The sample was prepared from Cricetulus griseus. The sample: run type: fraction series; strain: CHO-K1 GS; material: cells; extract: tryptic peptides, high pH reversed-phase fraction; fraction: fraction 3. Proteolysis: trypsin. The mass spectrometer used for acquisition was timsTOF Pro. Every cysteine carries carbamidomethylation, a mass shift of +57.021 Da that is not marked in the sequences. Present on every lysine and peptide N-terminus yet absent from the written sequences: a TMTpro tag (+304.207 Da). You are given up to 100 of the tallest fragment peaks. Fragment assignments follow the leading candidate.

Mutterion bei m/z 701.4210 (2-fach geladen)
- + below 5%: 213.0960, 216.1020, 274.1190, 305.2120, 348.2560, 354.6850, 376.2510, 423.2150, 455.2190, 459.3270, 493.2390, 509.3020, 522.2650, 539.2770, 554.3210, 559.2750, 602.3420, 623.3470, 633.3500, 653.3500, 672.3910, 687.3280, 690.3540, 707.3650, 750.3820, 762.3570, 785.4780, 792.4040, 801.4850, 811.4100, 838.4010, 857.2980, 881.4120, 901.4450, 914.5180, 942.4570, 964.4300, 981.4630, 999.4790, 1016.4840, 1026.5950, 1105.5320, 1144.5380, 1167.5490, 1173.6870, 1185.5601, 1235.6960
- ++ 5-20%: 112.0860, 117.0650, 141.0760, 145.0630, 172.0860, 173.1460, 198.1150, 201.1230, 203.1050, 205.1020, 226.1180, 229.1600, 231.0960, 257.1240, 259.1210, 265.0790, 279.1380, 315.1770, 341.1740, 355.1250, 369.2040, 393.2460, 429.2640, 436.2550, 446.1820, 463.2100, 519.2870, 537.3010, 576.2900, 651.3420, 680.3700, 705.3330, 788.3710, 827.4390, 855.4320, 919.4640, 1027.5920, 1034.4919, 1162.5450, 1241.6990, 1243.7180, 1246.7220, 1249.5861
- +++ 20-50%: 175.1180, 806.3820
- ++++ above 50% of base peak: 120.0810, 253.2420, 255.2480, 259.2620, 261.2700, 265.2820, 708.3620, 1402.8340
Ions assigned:
R-NH3 immonium: 112.0860
y1: 175.1180
cleaved tag: 305.2120
a1: 348.2560
b1: 376.2510
b4: 672.3910
b5: 785.4780
y7: 801.4850
b6: 914.5180
y9: 1026.5950
b7: 1027.5920
Match: APQALEILSR
Estimated probability: 0.90
Close rivals: none
Modifications: only the fixed ones | Theoretical neutral mass: 1400.8312 Da | Share of listed intensity explained: 5% | Backbone bonds with an ion: 7 of 9 | Residues whose order the peaks leave open: P2-Q3, L8-S9
Likely also present: MTNGFSGADLTEICQR [z=3] - b2 537.3010, y4 576.2900, b3 651.3420, y5 705.3330, b4 708.3620, y6 806.3820, b5 855.4320, y7 919.4640, b6 942.4570, b7 999.4790, y8 1034.4919, y10 1162.5450